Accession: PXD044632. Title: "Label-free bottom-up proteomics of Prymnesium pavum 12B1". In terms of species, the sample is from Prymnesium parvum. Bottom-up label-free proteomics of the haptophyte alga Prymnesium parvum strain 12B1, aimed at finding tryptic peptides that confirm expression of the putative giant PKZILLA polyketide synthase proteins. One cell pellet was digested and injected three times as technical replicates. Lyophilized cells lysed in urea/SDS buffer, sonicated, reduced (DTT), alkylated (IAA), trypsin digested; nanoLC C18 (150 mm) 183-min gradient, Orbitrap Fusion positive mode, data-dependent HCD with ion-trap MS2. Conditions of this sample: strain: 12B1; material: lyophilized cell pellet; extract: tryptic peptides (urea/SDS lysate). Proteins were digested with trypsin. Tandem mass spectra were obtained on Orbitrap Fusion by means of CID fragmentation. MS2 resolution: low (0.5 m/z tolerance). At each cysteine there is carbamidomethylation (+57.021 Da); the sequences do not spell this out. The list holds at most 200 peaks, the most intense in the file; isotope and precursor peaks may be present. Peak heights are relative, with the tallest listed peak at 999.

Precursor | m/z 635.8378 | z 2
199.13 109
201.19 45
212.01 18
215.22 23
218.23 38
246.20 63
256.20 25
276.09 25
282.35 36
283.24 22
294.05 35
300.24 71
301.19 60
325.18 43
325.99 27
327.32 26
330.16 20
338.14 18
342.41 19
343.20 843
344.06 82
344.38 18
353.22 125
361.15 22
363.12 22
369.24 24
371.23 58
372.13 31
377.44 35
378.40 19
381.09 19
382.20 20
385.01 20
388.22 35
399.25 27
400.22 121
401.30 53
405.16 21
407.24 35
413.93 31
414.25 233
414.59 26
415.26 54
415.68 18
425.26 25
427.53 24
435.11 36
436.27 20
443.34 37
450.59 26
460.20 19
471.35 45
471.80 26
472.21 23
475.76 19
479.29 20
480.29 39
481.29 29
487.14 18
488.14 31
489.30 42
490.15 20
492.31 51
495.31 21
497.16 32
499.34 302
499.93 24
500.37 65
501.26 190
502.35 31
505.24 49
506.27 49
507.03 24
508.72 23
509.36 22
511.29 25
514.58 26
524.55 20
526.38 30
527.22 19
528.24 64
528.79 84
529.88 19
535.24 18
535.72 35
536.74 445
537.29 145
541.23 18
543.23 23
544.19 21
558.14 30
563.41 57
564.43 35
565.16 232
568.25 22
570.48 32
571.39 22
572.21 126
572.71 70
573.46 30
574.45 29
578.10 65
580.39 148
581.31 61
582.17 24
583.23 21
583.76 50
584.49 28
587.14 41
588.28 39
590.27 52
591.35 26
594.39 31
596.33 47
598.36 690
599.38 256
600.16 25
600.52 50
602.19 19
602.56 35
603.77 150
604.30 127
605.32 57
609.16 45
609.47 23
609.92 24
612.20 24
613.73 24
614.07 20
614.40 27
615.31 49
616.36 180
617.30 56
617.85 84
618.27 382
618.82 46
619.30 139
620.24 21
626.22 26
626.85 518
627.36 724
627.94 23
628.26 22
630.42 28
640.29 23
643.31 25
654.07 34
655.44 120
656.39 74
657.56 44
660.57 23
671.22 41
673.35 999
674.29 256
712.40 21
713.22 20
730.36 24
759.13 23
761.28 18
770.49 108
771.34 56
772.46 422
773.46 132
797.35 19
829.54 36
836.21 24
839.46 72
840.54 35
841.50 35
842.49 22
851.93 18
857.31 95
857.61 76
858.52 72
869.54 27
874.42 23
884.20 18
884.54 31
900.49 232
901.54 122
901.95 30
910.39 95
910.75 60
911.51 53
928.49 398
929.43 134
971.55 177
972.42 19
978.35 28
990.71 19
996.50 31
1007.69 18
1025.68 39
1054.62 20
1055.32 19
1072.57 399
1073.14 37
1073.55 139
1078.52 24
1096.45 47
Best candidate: VVTAQVGDSAPAR
Confidence: 0.99
Modified residues: none
Theoretical neutral mass: 1269.6677 Da
Precursor mass error: -5.2 ppm
Share of listed intensity explained: 53%
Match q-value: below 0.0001
Protein match: Phosphoinositide phospholipase C (AB1Y20_015212, A0AB34K031)
Organism: Prymnesium parvum
Observed mass: 1269.661 Da
Interpreted peaks:
| m/z | ion |
|---|---|
| 673.35 | y7 |
| 343.20 | y3 |
| 598.36 | b6 |
| 626.85 | p-H2O(2+) |
| 536.74 | y11(2+) |
| 772.46 | y8 |
| 1072.57 | y11 |
| 928.49 | b10 |
| 499.34 | b5 |
| 674.29 | y7 M+1 |
| 599.38 | b6 M+1 |
| 414.25 | y4 |
| 900.49 | y9 |
| 501.26 | y5 |
| 616.36 | y6 |
| 971.55 | y10 |
| 580.39 | b6-H2O |
| 929.43 | b10 M+1 |
| 773.46 | y8 M+1 |
| 353.22 | b4-H2O |
| 901.54 | y9 M+1 |
| 655.44 | b7 |
| 199.13 | b2 |
| 770.49 | b8 |
| 910.39 | b10-H2O |
| 857.31 | b9 |
| 839.46 | b9-H2O |
| 300.24 | b3 |
| 246.20 | y2 |
| 371.23 | b4 |
| 771.34 | b8 M+1 |
| 617.30 | y6 M+1 |
| 471.35 | a5 |
| 840.54 | b9-H2O M+1 |
| 502.35 | y5 M+1 |
| 972.42 | y10 M+1 |